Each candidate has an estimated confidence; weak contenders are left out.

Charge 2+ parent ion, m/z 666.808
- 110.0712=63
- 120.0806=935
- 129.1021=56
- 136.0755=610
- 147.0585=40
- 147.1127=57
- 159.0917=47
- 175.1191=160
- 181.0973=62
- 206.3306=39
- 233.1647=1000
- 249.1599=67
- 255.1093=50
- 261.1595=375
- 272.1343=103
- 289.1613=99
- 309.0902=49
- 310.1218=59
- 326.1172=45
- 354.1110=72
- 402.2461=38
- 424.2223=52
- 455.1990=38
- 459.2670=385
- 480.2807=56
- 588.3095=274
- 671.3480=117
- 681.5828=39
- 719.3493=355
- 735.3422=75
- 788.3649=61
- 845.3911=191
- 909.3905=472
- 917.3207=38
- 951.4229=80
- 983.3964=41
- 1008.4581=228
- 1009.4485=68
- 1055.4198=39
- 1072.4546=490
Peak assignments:
mz,ion
175.1191,y1 +R
289.1613,y2 +N
402.2461,y3 +I
459.2670,y4 +G
588.3095,y5 +E
735.3422,y6 +M[+15.9949]
909.3905,y7 +C[+71.0371]
455.1990,y7++
1072.4546,y8 +Y
261.1595,b2 +FL
424.2223,b3 +Y
272.1343,y2-NH3
671.3480,y6-CH4SO
845.3911,y7-CH4SO
1008.4581,y8-CH4SO
1055.4198,y8-NH3
233.1647,a2
120.0806,imm F
136.0755,imm Y
Best candidate: FLYC[+71.0371]M[+15.9949]EGINR, 90%
Modifications: propionamide on C4 and oxidation on M5 | Theoretical neutral mass: 1331.6002 Da | Intensity explained: 80% | Cleavages seen: 8 of 9 | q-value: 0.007 | Source protein: Ribulose bisphosphate carboxylase large chain (rbcL, Q9TK52) | Protein positions: 222-231 | Taxon: Phaeodactylum tricornutum | Residues whose order the peaks leave open: F1-L2

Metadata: Material from Phaeodactylum tricornutum CCAP 1055/1 was analysed. Sample conditions: strain: CCAP 1055/1; material: cells, soluble lysate fraction; extract: anti-Rubisco co-immunoprecipitation. The proteins underwent trypsin digestion. Setup: Q Exactive, HCD.